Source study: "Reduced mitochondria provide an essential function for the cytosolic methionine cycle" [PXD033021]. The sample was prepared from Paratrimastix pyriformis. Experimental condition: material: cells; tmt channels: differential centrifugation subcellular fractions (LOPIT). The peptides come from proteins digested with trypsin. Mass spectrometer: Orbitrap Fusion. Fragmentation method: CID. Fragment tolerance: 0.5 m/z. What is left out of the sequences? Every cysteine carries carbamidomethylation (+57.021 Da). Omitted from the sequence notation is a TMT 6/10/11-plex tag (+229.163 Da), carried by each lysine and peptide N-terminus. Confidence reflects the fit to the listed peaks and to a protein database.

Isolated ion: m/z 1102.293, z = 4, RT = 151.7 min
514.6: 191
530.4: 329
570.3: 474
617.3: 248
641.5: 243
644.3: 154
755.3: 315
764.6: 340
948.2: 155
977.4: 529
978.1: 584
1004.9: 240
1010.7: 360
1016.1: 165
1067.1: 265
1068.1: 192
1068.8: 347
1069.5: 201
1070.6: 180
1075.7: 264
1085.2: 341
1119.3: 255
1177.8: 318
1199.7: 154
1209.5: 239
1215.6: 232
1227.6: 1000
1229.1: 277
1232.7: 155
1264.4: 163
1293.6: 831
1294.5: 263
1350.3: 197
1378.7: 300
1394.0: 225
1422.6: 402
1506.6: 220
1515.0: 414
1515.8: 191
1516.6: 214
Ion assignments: 530.4 y3+; 617.3 y4+; 764.6 y5+; 1227.6 y21++; 948.2 y25+++; 1515.0 y27++; 570.3 b3+; 641.5 b4+; 755.3 b5+; 1378.7 b10+
Matches:
1. QLVANGCM[Oxidation]CVGEGSNMGCTPEAIEVLQHAGLLFSPGK (prob. 0.70)
2. QLVANGCMCVGEGSNM[Oxidation]GCTPEAIEVLQHAGLLFSPGK (prob. 0.20)
Same sequence; the site is what is uncertain.